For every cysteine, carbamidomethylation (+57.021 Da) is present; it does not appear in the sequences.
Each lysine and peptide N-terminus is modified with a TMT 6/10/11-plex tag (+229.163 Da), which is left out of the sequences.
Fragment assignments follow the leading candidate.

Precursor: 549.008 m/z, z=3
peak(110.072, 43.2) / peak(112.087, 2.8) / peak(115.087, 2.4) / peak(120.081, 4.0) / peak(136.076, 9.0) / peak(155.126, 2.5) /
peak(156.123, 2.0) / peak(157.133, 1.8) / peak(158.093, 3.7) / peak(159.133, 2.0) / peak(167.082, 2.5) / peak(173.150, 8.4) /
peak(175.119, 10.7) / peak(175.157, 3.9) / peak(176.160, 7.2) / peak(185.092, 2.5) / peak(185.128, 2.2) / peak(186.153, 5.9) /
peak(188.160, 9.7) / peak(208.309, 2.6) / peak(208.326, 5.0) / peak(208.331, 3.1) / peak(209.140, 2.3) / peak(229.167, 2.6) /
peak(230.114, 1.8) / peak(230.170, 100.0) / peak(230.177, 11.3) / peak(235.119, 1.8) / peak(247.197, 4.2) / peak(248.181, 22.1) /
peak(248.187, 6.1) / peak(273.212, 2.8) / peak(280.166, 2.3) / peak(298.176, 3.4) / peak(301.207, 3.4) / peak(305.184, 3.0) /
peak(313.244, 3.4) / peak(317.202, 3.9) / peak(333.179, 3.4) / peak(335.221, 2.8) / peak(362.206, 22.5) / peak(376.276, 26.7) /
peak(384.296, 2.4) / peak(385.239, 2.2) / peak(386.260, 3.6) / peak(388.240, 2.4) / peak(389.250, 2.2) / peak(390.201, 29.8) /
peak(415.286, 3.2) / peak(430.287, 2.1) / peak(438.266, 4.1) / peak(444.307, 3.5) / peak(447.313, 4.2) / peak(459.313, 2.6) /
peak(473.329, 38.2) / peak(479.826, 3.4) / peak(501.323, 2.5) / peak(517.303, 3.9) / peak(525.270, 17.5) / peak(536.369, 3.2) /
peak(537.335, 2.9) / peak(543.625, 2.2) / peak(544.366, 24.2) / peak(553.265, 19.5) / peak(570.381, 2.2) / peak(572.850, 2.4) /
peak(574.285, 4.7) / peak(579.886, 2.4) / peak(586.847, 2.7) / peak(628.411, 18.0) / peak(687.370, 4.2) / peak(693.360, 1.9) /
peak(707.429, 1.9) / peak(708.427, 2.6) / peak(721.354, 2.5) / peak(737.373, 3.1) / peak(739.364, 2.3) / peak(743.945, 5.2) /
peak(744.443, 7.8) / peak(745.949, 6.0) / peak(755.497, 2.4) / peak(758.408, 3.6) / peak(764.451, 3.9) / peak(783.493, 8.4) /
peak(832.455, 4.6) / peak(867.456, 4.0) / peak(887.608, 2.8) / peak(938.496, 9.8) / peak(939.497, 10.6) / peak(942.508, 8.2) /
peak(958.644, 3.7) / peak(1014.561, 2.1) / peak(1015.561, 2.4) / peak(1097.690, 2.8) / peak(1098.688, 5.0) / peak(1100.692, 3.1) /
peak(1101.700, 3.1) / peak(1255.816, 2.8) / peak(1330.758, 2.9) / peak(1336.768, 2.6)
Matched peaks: 230.170 cleaved tag, 280.166 int PSL-H2O, 298.176 int PSL, 362.206 a1, 376.276 y1, 390.201 b1, 444.307 y4++, 473.329 y2, 479.826 y5++, 536.369 y6++, 574.285 b3, 579.886 y7++, 586.847 b7++, 628.411 y8++, 687.370 b4, 758.408 b5, 783.493 int PSLAGK, 887.608 y4, 958.644 y5, 1255.816 y8
Proposed peptide: CPSLAGKPK
Estimated confidence: 99%
PTMs: only the fixed ones
Molecular formula: C65[13C]12H132N15[15N]3O18S
Calculated mass: 1644.0001 Da
Share of listed intensity explained: 41%
Cleavages seen: 7 of 8
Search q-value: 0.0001
Protein match: Caspase-8 (CASP8, Q14790)
Species: Homo sapiens
Precursor neutral mass: 1644.002 Da
Order taken from the database: G6-K7

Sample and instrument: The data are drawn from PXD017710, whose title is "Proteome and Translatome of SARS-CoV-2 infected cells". Sample source (organism): Homo sapiens. Recorded for this sample: run type: fraction series; material: cells; fraction: 8. Enzyme: trypsin. Mass spectrometer: Q Exactive HF. Fragmentation method: HCD.